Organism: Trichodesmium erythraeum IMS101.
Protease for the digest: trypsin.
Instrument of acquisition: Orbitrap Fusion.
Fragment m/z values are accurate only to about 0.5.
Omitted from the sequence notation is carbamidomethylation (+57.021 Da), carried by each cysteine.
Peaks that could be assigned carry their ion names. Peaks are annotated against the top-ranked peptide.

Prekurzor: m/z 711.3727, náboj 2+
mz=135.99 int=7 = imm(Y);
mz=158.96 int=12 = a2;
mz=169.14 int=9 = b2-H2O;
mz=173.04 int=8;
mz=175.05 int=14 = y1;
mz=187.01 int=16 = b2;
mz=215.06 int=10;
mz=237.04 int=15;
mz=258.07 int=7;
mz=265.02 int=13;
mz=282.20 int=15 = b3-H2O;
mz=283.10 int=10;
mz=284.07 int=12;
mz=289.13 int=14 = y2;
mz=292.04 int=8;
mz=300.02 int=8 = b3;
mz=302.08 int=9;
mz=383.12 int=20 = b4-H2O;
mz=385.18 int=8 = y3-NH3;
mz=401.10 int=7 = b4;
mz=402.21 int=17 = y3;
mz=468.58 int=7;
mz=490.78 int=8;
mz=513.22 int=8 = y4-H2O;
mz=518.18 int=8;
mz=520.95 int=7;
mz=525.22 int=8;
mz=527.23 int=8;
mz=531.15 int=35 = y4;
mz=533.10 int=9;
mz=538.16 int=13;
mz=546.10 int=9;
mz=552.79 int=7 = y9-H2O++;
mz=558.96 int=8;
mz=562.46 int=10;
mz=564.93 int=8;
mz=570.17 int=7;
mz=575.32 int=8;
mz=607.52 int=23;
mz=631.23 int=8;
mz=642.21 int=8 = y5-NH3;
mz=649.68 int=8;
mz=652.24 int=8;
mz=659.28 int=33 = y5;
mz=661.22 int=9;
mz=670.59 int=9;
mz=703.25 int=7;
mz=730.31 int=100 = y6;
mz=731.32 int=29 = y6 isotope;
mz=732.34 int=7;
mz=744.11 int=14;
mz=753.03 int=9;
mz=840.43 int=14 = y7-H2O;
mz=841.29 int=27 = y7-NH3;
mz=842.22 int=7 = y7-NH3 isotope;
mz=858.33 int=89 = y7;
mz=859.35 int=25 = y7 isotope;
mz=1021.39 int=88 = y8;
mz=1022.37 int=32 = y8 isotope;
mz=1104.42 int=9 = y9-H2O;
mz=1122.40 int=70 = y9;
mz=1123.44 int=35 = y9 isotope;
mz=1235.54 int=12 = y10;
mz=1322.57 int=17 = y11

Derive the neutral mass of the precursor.
A neutral mass of 1420.731 Da follows from (m/z − 1.00728) × 2.

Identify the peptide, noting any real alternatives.
#1 VSLTYQAQELNR - secure

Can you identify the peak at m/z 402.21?
m/z 402.21 is y3: the last 3 residues (LNR), charge 1+.

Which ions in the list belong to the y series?
y1, y2, y3, y4, y5, y6, y7, y8, y9, y10 and y11.

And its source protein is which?
Uncharacterized protein (Tery_3250, Q10ZG0), residues 104 to 115.

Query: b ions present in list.
b2, b3 and b4.